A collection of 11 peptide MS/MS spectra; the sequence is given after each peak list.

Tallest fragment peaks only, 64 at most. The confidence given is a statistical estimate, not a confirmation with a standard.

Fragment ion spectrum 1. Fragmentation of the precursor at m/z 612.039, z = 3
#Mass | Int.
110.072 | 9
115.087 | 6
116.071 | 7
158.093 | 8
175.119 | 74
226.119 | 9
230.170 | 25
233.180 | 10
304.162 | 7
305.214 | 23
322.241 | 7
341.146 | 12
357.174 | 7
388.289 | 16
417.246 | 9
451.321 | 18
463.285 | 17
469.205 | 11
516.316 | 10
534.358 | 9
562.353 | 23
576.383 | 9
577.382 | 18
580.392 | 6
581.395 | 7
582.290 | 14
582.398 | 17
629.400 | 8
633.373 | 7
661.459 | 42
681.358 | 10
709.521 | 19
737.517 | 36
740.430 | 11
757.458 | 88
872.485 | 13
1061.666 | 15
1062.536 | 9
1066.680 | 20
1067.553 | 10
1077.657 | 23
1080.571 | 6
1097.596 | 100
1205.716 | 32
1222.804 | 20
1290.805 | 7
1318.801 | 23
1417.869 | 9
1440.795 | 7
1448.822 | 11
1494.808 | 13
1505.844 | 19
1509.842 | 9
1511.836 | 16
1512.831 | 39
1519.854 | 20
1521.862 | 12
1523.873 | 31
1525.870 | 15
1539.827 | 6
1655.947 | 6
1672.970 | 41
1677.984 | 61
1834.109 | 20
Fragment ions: [(175.119, "y1"), (304.162, "y2"), (417.246, "y3"), (516.316, "y4"), (629.400, "y5"), (757.458, "y6"), (872.485, "y7"), (1097.596, "y9"), (737.517, "b1"), (1077.657, "b4"), (1205.716, "b5"), (1318.801, "b6"), (1417.869, "b7"), (158.093, "y1-17"), (740.430, "y6-17"), (1080.571, "y9-17"), (709.521, "a1"), (1290.805, "a6"), (1834.109, "precursor"), (341.146, "int(PQD)"), (357.174, "int(DQL)"), (469.205, "int(PQDQ)"), (582.290, "int(PQDQL)"), (681.358, "int(PQDQLV)"), (305.214, "whole tag")]
Call: [TMTpro]-K[TMTpro]PQDQLVIER (confidence 99%)
Intensity explained: 48%
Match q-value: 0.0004

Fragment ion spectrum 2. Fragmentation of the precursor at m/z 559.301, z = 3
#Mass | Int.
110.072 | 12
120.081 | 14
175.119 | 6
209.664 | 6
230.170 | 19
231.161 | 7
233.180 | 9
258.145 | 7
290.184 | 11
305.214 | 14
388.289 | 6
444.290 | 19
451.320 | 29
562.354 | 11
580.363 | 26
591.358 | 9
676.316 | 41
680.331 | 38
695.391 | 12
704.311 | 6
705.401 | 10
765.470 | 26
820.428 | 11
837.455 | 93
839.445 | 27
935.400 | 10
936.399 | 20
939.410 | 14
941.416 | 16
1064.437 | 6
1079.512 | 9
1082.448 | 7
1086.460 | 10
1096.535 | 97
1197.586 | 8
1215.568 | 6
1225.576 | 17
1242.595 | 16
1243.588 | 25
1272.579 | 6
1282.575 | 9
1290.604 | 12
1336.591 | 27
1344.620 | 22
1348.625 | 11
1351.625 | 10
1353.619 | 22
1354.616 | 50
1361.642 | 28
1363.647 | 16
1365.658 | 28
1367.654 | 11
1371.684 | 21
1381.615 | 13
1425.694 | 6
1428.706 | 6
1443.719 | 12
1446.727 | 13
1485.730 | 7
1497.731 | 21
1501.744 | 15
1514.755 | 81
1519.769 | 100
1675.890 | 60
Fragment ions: [(451.320, "y1"), (580.363, "y2"), (695.391, "y3"), (839.445, "y5"), (231.161, "b1^2"), (837.455, "b4"), (1096.535, "b7"), (1225.576, "b8"), (562.354, "y2-18"), (591.358, "b2-17"), (705.401, "b3-17"), (820.428, "b4-17"), (1079.512, "b7-17"), (1197.586, "a8"), (1675.890, "precursor"), (120.081, "immonium F"), (305.214, "whole tag")]
Call: [TMTpro]-RFNDGSDEK[TMTpro] (confidence 99%)
Intensity explained: 34%
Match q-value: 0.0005

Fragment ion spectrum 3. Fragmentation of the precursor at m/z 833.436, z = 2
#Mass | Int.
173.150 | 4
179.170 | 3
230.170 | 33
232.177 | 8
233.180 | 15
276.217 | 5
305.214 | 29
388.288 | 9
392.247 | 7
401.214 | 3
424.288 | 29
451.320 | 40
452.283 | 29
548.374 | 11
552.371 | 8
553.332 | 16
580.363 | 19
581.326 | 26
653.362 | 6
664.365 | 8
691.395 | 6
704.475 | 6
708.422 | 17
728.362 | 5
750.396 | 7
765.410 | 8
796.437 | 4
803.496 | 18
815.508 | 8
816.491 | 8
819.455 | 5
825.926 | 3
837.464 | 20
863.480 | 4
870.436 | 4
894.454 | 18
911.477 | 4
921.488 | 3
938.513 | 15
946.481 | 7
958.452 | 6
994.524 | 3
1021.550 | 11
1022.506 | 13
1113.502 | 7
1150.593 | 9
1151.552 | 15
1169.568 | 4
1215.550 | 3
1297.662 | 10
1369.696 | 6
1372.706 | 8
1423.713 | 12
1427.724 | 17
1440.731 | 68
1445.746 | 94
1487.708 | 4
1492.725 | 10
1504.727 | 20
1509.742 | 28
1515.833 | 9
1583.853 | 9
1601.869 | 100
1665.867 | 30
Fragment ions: [(451.320, "y1"), (580.363, "y2"), (708.422, "y3"), (837.464, "y4"), (938.513, "y5"), (452.283, "b1"), (581.326, "b2"), (728.362, "b3"), (958.452, "b5"), (1215.550, "b7"), (691.395, "y3-17"), (819.455, "y4-18"), (921.488, "y5-17"), (1021.550, "y6-64"), (1150.593, "y7-64"), (664.365, "b3-64"), (765.410, "b4-64"), (894.454, "b5-64"), (1022.506, "b6-64"), (1151.552, "b7-64"), (424.288, "a1"), (553.332, "a2"), (1665.867, "precursor"), (305.214, "whole tag")]
Call: [TMTpro]-FEM[Oxidation]TEQEK[TMTpro] (confidence 99%)
Intensity explained: 39%
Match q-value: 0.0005

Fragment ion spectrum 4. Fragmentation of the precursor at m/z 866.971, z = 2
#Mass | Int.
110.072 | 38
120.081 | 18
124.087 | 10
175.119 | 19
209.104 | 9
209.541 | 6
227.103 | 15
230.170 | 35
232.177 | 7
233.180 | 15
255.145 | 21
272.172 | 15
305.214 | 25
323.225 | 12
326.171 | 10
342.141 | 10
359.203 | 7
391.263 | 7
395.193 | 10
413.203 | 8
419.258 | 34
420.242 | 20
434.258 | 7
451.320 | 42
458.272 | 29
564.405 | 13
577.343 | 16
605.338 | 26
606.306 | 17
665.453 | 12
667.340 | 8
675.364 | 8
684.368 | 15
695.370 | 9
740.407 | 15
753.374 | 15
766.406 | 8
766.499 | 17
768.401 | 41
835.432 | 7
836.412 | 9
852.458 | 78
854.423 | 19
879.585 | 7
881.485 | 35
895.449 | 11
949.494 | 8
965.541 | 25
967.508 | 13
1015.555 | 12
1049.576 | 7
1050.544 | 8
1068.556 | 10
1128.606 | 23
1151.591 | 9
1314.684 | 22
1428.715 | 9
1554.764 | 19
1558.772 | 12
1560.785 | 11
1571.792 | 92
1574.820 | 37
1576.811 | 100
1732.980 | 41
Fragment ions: [(175.119, "y1"), (272.172, "y2"), (359.203, "y3"), (458.272, "y4"), (684.368, "y6"), (852.458, "y8"), (965.541, "y9"), (1128.606, "y10"), (1314.684, "y11"), (419.258, "b1"), (605.338, "b2"), (768.401, "b3"), (881.485, "b4"), (1049.576, "b6"), (255.145, "y2-17"), (667.340, "y6-17"), (835.432, "y8-17"), (391.263, "a1"), (577.343, "a2"), (740.407, "a3"), (326.171, "int(PEV)"), (395.193, "int(PAPE)"), (413.203, "int(PEVS)"), (305.214, "whole tag")]
Call: [TMTpro]-NWYLPAPEVSPR (confidence 99%)
Intensity explained: 40%
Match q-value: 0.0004

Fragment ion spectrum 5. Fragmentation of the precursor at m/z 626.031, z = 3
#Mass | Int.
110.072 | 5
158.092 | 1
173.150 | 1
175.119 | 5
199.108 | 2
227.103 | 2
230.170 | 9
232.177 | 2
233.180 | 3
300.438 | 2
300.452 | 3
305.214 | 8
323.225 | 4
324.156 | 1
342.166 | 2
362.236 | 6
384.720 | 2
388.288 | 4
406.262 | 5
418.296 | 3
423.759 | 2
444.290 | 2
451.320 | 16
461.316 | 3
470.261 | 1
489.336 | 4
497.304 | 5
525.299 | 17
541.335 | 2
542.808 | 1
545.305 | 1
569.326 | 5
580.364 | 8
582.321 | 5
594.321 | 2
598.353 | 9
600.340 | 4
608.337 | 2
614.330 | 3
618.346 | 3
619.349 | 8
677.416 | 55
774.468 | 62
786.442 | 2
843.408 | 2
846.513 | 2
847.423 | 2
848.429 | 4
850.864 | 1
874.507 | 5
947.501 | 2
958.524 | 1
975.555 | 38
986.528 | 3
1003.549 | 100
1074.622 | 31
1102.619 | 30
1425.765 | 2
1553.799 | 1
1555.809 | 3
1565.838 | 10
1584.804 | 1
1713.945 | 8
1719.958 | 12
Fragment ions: [(451.320, "y1"), (418.296, "b1"), (489.336, "b2"), (846.513, "b5"), (423.759, "b5^2"), (1074.622, "b7"), (1425.765, "b10"), (305.214, "whole tag")]
Call: [TMTpro]-LASRNVESYTK[TMTpro] (confidence 85%); or [TMTpro]-LASRNEVSYTK[TMTpro] (confidence 5%)
Intensity explained: 12%
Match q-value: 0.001

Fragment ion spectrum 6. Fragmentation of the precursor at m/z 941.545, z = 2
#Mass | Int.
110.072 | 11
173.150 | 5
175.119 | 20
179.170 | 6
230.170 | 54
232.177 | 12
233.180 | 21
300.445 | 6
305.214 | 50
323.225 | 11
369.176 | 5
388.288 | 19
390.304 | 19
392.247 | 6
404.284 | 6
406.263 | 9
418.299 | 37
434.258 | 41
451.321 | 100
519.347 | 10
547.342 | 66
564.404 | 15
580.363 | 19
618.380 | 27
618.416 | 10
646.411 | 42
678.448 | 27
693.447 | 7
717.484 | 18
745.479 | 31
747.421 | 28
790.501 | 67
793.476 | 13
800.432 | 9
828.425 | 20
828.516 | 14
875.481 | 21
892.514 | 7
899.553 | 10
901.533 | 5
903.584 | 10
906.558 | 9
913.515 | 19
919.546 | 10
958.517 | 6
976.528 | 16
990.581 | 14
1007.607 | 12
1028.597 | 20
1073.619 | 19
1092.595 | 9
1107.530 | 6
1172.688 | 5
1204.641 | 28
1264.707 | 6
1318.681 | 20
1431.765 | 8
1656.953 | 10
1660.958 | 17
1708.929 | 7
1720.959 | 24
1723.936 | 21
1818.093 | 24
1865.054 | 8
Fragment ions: [(451.321, "y1"), (580.363, "y2"), (693.447, "y3"), (790.501, "y4"), (919.546, "y5"), (990.581, "y6"), (418.299, "b1"), (547.342, "b2"), (646.411, "b3"), (745.479, "b4"), (892.514, "b5"), (1092.595, "b7"), (1431.765, "b10"), (901.533, "y5-18"), (1073.619, "y7-64"), (1172.688, "y8-64"), (828.516, "b5-64"), (899.553, "b6-64"), (1028.597, "b7-64"), (390.304, "a1"), (519.347, "a2"), (618.416, "a3"), (717.484, "a4"), (305.214, "whole tag")]
Call: [TMTpro]-IEVVM[Oxidation]AEPLEK[TMTpro] (confidence 99%)
Intensity explained: 49%
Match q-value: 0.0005

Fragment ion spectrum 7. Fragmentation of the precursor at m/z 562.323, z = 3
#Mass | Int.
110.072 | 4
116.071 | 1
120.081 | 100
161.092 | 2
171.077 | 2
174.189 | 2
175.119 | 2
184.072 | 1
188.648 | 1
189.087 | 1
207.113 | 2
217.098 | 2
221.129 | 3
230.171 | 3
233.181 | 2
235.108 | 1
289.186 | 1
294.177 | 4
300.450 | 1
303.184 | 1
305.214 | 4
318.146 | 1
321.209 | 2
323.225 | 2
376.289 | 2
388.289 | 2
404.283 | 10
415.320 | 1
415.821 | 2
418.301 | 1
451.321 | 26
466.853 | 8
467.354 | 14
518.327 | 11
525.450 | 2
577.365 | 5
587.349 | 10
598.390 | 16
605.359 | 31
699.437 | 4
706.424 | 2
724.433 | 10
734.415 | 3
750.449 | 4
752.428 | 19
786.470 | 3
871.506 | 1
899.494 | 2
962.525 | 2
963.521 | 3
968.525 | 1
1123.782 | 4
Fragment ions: [(451.321, "y1"), (598.390, "y2"), (699.437, "y3"), (786.470, "y4"), (404.283, "b1"), (518.327, "b2"), (605.359, "b3"), (752.428, "b4"), (899.494, "b5"), (587.349, "b3-18"), (734.415, "b4-18"), (968.525, "b6-18"), (376.289, "a1"), (577.365, "a3"), (724.433, "a4"), (871.506, "a5"), (161.092, "int(ST-28)"), (171.077, "int(ST-18)"), (189.087, "int(ST)"), (207.113, "int(SF-28)"), (217.098, "int(SF-18)"), (235.108, "int(SF)"), (120.081, "immonium F"), (305.214, "whole tag")]
Call: [TMTpro]-VNSFFSTFK[TMTpro] (confidence 99%)
Intensity explained: 78%
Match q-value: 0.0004

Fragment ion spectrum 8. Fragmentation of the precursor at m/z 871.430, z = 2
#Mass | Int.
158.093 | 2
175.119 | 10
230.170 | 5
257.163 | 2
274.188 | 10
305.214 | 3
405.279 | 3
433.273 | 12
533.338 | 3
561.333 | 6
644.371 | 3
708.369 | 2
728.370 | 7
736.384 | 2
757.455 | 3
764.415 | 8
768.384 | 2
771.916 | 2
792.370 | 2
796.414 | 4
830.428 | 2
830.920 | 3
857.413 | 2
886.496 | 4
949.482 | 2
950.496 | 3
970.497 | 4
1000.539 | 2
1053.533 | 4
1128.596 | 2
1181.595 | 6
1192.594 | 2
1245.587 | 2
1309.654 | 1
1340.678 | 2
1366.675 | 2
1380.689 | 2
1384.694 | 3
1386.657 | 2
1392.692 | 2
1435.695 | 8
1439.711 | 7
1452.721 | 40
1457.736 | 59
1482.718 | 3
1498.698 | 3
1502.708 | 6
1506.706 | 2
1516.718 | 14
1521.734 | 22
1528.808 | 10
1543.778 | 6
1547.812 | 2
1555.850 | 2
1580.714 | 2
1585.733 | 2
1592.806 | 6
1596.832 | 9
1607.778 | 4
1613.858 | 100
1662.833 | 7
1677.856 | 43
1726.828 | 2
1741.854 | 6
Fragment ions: [(175.119, "y1"), (274.188, "y2"), (792.370, "y6"), (433.273, "b1"), (561.333, "b2"), (708.369, "b3"), (950.496, "b5"), (1192.594, "b7"), (158.093, "y1-17"), (257.163, "y2-17"), (728.370, "y6-64"), (857.413, "y7-64"), (970.497, "y8-64"), (1245.587, "y10-64"), (644.371, "b3-64"), (757.455, "b4-64"), (886.496, "b5-64"), (1000.539, "b6-64"), (1128.596, "b7-64"), (405.279, "a1"), (533.338, "a2"), (1741.854, "precursor"), (305.214, "whole tag")]
Call: [TMTpro]-QQM[Oxidation]LENQM[Oxidation]EVR (confidence 90%)
Intensity explained: 18%
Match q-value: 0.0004

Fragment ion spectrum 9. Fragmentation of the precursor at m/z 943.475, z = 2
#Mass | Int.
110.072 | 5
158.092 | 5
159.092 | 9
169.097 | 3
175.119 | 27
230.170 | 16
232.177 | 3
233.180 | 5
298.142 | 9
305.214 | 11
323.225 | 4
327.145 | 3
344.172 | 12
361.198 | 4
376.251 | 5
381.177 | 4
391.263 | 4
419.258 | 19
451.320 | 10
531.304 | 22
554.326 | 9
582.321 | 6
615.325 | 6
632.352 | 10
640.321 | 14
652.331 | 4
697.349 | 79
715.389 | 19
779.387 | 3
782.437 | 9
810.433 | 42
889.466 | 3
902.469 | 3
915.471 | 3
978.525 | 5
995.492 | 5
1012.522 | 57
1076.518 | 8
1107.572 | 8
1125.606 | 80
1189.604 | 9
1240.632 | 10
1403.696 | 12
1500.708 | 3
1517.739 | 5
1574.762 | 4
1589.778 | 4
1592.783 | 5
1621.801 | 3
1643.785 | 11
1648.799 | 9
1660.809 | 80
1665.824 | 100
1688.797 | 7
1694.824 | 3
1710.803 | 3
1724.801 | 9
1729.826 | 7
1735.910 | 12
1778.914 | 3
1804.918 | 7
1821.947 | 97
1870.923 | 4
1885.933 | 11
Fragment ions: [(175.119, "y1"), (361.198, "y2"), (531.304, "y4"), (632.352, "y5"), (779.387, "y6"), (1076.518, "y9"), (1189.604, "y10"), (419.258, "b1"), (582.321, "b2"), (697.349, "b3"), (810.433, "b4"), (978.525, "b6"), (1107.572, "b7"), (158.092, "y1-17"), (344.172, "y2-17"), (615.325, "y5-17"), (715.389, "y6-64"), (915.471, "y8-64"), (1012.522, "y9-64"), (1125.606, "y10-64"), (1240.632, "y11-64"), (1403.696, "y12-64"), (391.263, "a1"), (554.326, "a2"), (782.437, "a4"), (298.142, "int(PAE)"), (159.092, "immonium W"), (305.214, "whole tag")]
Call: [TMTpro]-NYDIPAEM[Oxidation]TGLWR (confidence 99%)
Intensity explained: 51%
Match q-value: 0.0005

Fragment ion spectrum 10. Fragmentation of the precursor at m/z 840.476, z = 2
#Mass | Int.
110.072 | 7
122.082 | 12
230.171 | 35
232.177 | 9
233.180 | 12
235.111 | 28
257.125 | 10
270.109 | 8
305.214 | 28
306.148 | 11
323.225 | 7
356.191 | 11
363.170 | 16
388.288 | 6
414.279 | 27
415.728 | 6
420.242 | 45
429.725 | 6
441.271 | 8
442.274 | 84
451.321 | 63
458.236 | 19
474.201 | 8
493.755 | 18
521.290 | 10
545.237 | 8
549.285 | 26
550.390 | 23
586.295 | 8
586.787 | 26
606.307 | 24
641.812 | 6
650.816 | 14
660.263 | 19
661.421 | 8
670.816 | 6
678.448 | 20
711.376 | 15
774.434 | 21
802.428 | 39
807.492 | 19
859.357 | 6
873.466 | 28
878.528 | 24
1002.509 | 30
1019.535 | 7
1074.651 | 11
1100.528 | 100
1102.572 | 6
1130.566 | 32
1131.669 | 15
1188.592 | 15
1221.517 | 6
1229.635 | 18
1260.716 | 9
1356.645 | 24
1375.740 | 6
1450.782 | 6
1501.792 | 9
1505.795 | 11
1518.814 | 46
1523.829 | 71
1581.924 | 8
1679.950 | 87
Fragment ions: [(451.321, "y1"), (550.390, "y2"), (678.448, "y3"), (807.492, "y4"), (878.528, "y5"), (1074.651, "y7"), (1131.669, "y8"), (1260.716, "y9"), (420.242, "b1"), (549.285, "b2"), (606.307, "b3"), (802.428, "b5"), (873.466, "b6"), (1002.509, "b7"), (1130.566, "b8"), (1229.635, "b9"), (661.421, "y3-17"), (521.290, "a2"), (774.434, "a5"), (1102.572, "a8"), (1679.950, "precursor"), (305.214, "whole tag")]
Call: [TMTpro]-DEGPVAEQVK[TMTpro] (confidence 99%)
Intensity explained: 44%
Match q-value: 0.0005

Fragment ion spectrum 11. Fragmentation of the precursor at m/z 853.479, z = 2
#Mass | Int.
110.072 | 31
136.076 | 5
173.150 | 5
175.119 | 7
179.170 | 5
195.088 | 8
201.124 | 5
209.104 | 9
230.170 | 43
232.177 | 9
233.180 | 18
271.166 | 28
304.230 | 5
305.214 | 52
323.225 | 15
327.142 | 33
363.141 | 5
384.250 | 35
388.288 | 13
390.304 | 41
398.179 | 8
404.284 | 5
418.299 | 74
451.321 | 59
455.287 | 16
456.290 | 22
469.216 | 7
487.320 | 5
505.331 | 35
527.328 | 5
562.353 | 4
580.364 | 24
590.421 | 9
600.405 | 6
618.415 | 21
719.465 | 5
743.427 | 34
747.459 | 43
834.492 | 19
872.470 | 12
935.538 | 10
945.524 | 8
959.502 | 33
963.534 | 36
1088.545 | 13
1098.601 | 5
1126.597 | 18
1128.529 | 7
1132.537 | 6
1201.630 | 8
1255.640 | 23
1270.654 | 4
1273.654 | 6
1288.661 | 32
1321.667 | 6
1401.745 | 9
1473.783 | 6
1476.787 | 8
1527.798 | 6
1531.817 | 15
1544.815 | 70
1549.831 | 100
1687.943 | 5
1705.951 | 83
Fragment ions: [(451.321, "y1"), (580.364, "y2"), (743.427, "y3"), (872.470, "y4"), (959.502, "y5"), (1088.545, "y6"), (1201.630, "y7"), (1288.661, "y8"), (418.299, "b1"), (505.331, "b2"), (618.415, "b3"), (747.459, "b4"), (834.492, "b5"), (963.534, "b6"), (1126.597, "b7"), (1255.640, "b8"), (562.353, "y2-18"), (1270.654, "y8-18"), (487.320, "b2-18"), (600.405, "b3-18"), (945.524, "b6-18"), (390.304, "a1"), (590.421, "a3"), (719.465, "a4"), (935.538, "a6"), (1098.601, "a7"), (1705.951, "precursor"), (201.124, "int(SL)"), (136.076, "immonium Y"), (305.214, "whole tag")]
Call: [TMTpro]-ISLESEYEK[TMTpro] (confidence 99%)
Intensity explained: 56%
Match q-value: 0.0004

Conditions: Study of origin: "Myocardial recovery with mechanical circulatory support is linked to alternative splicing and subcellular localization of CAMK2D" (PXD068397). This one is from Homo sapiens. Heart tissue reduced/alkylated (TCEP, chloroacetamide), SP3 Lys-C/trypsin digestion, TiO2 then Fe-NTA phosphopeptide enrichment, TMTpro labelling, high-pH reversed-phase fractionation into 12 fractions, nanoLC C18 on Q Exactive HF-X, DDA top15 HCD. The digesting enzyme was trypsin. What were the spectra measured on? Q Exactive HF-X. Multiply charged fragments may be listed at their singly charged m/z, since the data were charge-deconvoluted.